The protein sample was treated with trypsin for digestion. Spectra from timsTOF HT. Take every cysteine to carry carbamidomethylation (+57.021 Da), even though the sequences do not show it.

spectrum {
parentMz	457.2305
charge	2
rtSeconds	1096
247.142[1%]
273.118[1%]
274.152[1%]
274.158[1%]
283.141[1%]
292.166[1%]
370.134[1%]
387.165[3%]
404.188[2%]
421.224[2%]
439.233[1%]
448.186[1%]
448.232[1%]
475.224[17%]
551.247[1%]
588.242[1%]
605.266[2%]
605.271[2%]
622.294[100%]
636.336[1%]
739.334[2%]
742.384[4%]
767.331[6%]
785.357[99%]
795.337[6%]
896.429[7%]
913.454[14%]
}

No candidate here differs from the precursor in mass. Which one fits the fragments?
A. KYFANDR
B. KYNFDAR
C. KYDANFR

Candidate A. b and y ions matched to peaks: 7 for A, 4 for B and 4 for C.

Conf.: 0.99
Interpreted peaks:
m/z 404.188: y3
m/z 475.224: y4
m/z 622.294: y5
m/z 785.357: y6
m/z 292.166: b2
m/z 439.233: b3
m/z 739.334: b6
m/z 273.118: y2-NH3
m/z 387.165: y3-NH3
m/z 605.266: y5-NH3
m/z 274.158: b2-H2O
m/z 421.224: b3-H2O
m/z 913.454: precursor